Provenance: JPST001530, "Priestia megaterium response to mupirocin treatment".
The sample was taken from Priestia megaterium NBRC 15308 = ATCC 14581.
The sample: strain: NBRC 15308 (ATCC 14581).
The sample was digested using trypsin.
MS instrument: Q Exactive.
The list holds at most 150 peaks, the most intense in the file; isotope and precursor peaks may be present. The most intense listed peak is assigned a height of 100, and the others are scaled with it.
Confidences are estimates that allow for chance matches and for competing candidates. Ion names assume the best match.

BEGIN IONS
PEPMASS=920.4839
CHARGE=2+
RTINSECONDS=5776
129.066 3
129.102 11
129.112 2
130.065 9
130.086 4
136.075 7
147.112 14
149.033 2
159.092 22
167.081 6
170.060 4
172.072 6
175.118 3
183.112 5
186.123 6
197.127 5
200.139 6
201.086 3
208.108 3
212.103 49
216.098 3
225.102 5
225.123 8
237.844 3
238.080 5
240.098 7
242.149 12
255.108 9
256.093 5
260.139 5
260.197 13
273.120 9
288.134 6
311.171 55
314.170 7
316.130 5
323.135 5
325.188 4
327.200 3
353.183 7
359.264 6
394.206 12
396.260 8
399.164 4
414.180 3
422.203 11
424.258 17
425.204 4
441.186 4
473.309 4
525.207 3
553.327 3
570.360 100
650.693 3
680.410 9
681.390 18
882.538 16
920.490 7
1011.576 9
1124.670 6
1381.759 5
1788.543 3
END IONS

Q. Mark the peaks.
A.
* 147.112 = y1
* 260.197 = y2
* 359.264 = y3
* 473.309 = y4
* 570.360 = y5
* 882.538 = y8
* 1011.576 = y9
* 1124.670 = y10
* 1381.759 = y12
* 172.072 = b2
* 273.120 = b3
* 129.102 = y1-H2O
* 130.086 = y1-NH3
* 553.327 = y5-NH3
* 681.390 = y6-NH3
* 255.108 = b3-H2O
* 256.093 = b3-NH3
* 441.186 = b4-H2O
* 201.086 = int. EA
* 212.103 = int. PN
* 216.098 = int. NT
* 242.149 = int. QL
* 260.139 = int. TW-CO
* 288.134 = int. TW
* 311.171 = int. PNV
* 314.170 = int. LEA
* 316.130 = int. WE
* 327.200 = int. NVL
* 424.258 = int. PNVL
* 159.092 = imm(W)

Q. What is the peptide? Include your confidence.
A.
  GNTWEQLEALQPNVLK [99%]

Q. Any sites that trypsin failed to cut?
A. Zero.

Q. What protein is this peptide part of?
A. DNA polymerase III, delta' subunit (holB, A0A0B6AN97), residues 2 to 17.